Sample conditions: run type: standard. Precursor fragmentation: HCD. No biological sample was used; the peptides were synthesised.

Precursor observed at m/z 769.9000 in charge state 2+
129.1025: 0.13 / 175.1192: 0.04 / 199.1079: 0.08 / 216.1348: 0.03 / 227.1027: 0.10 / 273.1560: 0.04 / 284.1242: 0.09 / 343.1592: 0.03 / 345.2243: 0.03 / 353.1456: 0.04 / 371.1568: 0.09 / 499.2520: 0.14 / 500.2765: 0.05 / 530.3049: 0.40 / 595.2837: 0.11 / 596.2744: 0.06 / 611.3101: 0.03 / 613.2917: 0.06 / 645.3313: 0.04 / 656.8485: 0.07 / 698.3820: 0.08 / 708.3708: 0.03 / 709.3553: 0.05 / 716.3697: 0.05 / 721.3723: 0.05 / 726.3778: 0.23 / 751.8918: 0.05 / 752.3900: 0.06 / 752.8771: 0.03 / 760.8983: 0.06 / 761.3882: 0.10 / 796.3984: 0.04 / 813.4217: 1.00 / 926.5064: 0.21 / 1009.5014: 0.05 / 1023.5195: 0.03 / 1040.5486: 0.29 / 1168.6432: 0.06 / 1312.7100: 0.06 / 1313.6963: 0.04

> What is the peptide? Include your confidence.
PEGSKNLPADGQGLR
Confidence: 99%

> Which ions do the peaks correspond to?
175.1192 y1+ | 345.2243 y3+ | 530.3049 y5+ | 645.3313 y6+ | 716.3697 y7+ | 813.4217 y8+ | 926.5064 y9+ | 1040.5486 y10+ | 1168.6432 y11+ | 656.8485 y13++ | 721.3723 y14++ | 227.1027 b2+ | 284.1242 b3+ | 371.1568 b4+ | 499.2520 b5+ | 613.2917 b6+ | 726.3778 b7+ | 1009.5014 b10+ | 796.3984 y8-NH3+ | 1023.5195 y10-NH3+ | 353.1456 b4-H2O+ | 595.2837 b6-H2O+ | 708.3708 b7-H2O+ | 709.3553 b7-NH3+ | 199.1079 a2+ | 343.1592 a4+ | 698.3820 a7+ | 760.8983 precursor-H2O++ | 761.3882 precursor-NH3++ | 216.1348 int SK | 273.1560 int GSK